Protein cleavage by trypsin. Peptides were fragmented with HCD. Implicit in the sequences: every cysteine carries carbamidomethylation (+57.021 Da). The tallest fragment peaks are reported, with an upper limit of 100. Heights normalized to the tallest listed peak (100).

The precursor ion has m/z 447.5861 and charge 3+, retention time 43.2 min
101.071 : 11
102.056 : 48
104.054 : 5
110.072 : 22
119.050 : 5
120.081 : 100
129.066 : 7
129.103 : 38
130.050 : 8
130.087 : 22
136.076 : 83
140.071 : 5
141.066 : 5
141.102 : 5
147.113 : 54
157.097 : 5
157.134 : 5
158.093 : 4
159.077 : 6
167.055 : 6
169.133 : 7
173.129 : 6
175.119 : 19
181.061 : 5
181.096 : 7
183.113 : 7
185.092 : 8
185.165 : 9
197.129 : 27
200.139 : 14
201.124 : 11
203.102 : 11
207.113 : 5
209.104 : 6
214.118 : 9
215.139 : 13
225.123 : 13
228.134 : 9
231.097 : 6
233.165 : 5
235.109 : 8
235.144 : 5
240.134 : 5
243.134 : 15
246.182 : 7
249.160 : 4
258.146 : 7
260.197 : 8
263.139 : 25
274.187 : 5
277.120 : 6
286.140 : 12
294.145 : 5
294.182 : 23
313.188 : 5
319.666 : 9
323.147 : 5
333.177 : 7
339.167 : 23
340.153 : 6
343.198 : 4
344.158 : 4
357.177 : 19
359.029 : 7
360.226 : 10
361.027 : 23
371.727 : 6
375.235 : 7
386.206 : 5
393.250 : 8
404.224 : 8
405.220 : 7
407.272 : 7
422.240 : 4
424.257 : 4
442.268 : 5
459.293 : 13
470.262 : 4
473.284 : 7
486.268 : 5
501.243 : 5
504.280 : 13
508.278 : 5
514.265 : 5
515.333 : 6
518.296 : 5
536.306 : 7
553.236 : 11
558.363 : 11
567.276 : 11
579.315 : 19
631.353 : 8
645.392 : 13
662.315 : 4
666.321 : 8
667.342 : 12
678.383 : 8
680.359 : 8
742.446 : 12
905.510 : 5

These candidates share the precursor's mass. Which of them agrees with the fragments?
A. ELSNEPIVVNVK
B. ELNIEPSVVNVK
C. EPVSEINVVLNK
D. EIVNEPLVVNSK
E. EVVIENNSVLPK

Which one? B, ELNIEPSVVNVK.

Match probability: 99%
Ion assignments: a_1+ 102.056; y_1-H2O+ 129.103; y_1-NH3+ 130.087; y_1+ 147.113; a_2+ 215.139; b_2-H2O+ 225.123; b_2+ 243.134; y_2+ 246.182; internal VVN 313.188; b_3-H2O+ 339.167; b_3-NH3+ 340.153; y_3-NH3+ 343.198; b_3+ 357.177; y_3+ 360.226; y_7++ 371.727; y_4-NH3+ 442.268; y_4+ 459.293; b_4+ 470.262; y_5+ 558.363; y_6+ 645.392; y_7+ 742.446